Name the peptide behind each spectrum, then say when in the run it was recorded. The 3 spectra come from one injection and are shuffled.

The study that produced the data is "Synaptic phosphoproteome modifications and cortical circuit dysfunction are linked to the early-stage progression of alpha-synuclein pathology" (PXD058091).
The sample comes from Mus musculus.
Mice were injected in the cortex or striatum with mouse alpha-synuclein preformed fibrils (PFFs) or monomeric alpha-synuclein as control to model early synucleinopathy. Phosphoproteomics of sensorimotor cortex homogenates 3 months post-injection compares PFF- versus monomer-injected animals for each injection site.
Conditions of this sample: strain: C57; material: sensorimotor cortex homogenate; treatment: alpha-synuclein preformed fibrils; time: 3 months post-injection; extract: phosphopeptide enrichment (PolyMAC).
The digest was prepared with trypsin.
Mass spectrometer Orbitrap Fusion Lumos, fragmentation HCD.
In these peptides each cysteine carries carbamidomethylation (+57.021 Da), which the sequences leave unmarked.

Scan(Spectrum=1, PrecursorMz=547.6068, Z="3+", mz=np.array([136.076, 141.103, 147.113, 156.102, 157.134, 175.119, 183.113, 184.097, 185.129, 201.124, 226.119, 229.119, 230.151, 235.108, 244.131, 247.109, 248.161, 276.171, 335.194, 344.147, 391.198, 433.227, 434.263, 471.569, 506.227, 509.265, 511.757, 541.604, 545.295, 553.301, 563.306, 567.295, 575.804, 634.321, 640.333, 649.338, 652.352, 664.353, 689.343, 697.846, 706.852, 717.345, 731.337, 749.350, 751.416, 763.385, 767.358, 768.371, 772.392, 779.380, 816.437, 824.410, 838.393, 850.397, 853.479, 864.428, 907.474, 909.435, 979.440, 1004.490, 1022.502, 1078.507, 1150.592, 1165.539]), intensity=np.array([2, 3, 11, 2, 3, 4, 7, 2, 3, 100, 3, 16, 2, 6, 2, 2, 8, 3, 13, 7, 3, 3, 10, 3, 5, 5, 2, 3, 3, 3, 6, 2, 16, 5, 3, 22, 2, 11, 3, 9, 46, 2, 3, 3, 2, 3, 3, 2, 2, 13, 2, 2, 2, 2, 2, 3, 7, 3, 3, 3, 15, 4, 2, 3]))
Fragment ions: 147.113 (y1 +K) | 248.161 (y2 +T) | 335.194 (y3 +S) | 434.263 (y4 +V) | 563.306 (y5 +E) | 664.353 (y6 +T) | 779.380 (y7 +D) | 907.474 (y8 +K) | 1022.502 (y9 +D) | 511.757 (y9++) | 1150.592 (y10 +K) | 575.804 (y10++) | 649.338 (y11++ +F) | 433.227 (y11+++) | 706.852 (y12++ +D) | 471.569 (y12+++) | 509.265 (y13+++ +L) | 229.119 (b2 +DL) | 344.147 (b3 +D) | 1078.507 (b9) | 230.151 (y2-H2O) | 545.295 (y5-H2O) | 1004.490 (y9-H2O) | 567.295 (y10-NH3++) | 640.333 (y11-H2O++) | 697.846 (y12-H2O++) | 201.124 (a2) | 541.604 (parent-H2O+++) | 244.131 (internal KD) | 276.171 (internal FK) | 391.198 (internal DFK) | 506.227 (internal DFKD)
Leading candidate: DLDFKDKDTEVSTK, 0.99
tR = 24.9 min

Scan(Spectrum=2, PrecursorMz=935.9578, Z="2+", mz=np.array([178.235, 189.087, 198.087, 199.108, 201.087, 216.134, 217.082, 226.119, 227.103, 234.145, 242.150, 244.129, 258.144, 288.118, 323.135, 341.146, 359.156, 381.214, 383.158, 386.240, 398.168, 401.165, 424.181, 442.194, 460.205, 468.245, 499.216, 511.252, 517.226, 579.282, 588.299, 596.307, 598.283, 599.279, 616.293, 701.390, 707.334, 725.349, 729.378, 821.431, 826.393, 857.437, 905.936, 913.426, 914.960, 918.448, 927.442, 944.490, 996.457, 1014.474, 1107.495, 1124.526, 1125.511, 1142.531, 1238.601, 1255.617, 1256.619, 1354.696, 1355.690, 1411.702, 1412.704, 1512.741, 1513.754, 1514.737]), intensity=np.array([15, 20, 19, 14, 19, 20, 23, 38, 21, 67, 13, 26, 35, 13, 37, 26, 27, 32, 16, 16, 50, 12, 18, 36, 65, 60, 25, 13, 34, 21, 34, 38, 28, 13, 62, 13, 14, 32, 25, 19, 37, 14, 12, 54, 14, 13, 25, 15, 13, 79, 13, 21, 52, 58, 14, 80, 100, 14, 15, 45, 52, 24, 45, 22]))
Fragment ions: 234.145 (y2 +SK) | 381.214 (y3 +F) | 468.245 (y4 +S) | 596.307 (y5 +Q) | 725.349 (y6 +E) | 826.393 (y7 +T) | 913.426 (y8 +S) | 1014.474 (y9 +T) | 1142.531 (y10 +Q) | 1255.617 (y11 +I) | 1354.696 (y12 +V) | 1411.702 (y13 +G) | 1512.741 (y14 +T) | 359.156 (b3 +DDK) | 460.205 (b4 +T) | 517.226 (b5 +G) | 616.293 (b6 +V) | 729.378 (b7 +I) | 857.437 (b8 +Q) | 216.134 (y2-H2O) | 579.282 (y5-NH3) | 707.334 (y6-H2O) | 996.457 (y9-H2O) | 1124.526 (y10-H2O) | 1125.511 (y10-NH3) | 1238.601 (y11-NH3) | 341.146 (b3-H2O) | 442.194 (b4-H2O) | 499.216 (b5-H2O) | 598.283 (b6-H2O) | 588.299 (a6) | 927.442 (parent-NH3++) | 189.087 (internal TS) | 242.150 (internal IQ) | 244.129 (internal DK) | 258.144 (internal TGV) | 386.240 (internal KTGV) | 1256.619 (y11 isotope) | 1355.690 (y12 isotope) | 1412.704 (y13 isotope)
Leading candidate: DDKTGVIQTSTEQSFSK, 0.99
tR = 31.9 min

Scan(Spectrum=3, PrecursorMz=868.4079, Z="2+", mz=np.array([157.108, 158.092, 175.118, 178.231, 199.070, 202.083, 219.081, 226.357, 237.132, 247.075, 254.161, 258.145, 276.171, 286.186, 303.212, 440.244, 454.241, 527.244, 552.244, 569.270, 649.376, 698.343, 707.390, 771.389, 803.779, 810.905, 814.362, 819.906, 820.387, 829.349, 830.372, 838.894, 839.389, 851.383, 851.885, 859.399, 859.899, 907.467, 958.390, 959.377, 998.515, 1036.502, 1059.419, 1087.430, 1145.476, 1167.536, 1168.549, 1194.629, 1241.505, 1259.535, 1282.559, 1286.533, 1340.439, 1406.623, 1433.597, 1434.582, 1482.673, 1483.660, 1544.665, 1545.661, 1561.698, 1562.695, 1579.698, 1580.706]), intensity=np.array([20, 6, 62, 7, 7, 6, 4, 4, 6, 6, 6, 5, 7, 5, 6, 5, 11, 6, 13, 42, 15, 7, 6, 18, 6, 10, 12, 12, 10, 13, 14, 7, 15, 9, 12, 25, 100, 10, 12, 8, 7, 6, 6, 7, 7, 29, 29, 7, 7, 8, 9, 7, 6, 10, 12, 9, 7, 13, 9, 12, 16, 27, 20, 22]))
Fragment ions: 175.118 (y1 +R) | 303.212 (y2 +K) | 649.376 (y5 +QAF) | 907.467 (y7 +EE) | 1036.502 (y8 +E) | 1167.536 (y9 +M) | 1282.559 (y10 +D) | 1482.673 (y12 +AE) | 1579.698 (y13 +P) | 254.161 (b2 +RP) | 454.241 (b4 +AE) | 569.270 (b5 +D) | 829.349 (b7 +ME) | 958.390 (b8 +E) | 1087.430 (b9 +E) | 1286.533 (b11 +QA) | 1433.597 (b12 +F) | 1561.698 (b13 +K) | 157.108 (y1-H2O) | 158.092 (y1-NH3) | 286.186 (y2-NH3) | 1562.695 (y13-NH3) | 237.132 (b2-NH3) | 552.244 (b5-NH3) | 1544.665 (b13-NH3) | 859.399 (parent-H2O++) | 859.899 (parent-NH3++) | 219.081 (internal DM-CO) | 247.075 (internal DM) | 276.171 (internal FK) | 1168.549 (y9 isotope) | 1545.661 (b13-NH3 isotope) | 1580.706 (y13 isotope)
Leading candidate: RPAEDMEEEQAFKR, 0.99
tR = 20.0 min